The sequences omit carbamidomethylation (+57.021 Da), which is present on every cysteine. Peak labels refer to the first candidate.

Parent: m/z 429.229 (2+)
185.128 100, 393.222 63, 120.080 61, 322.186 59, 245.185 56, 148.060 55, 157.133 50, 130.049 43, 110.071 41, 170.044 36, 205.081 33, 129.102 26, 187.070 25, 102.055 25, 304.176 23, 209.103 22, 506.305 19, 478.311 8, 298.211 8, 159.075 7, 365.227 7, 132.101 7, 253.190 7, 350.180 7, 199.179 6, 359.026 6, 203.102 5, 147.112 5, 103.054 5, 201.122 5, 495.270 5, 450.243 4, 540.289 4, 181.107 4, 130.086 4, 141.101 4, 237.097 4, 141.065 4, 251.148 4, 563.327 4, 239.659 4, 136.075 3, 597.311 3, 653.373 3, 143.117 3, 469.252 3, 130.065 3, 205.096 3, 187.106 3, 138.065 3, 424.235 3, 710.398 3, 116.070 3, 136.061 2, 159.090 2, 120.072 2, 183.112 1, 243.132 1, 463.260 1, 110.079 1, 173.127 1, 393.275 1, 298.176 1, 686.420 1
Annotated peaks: 148.06 -> y1 +E | 205.08 -> y2 +G | 185.13 -> b2 +AI | 322.19 -> b3 +H | 393.22 -> b4 +A | 506.31 -> b5 +L | 653.37 -> b6 +F | 710.40 -> b7 +G | 130.05 -> y1-H2O | 187.07 -> y2-H2O | 304.18 -> b3-H2O | 157.13 -> a2 | 365.23 -> a4 | 478.31 -> a5 | 181.11 -> HA-CO internal | 205.10 -> FG internal | 209.10 -> HA internal | 251.15 -> IH internal | 469.25 -> HALF internal | 102.06 -> immonium E | 110.07 -> immonium H | 120.08 -> immonium F
Proposed sequence: AIHALFGE
Probability: 95%
Other candidates: nothing close
Mods: none | Formula: C40H60N10O11 | Theoretical neutral mass: 856.4443 Da | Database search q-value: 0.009 | From protein: Indole-3-glycerol phosphate synthase (trpC, A0AAQ3EP57) | Protein positions: 243-250 | Protein's organism: Bacillus subtilis | Measured neutral mass: 856.443 Da | Stretches of unproven order: A1-I2

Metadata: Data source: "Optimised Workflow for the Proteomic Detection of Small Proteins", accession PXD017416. The specimen is from Bacillus subtilis subsp. subtilis str. 168. Sample conditions: strain: 168 trp+; material: cells (intracellular proteins); extract: Lys-C digest; method: Q Exactive, HCD. Fragmentation was done with HCD.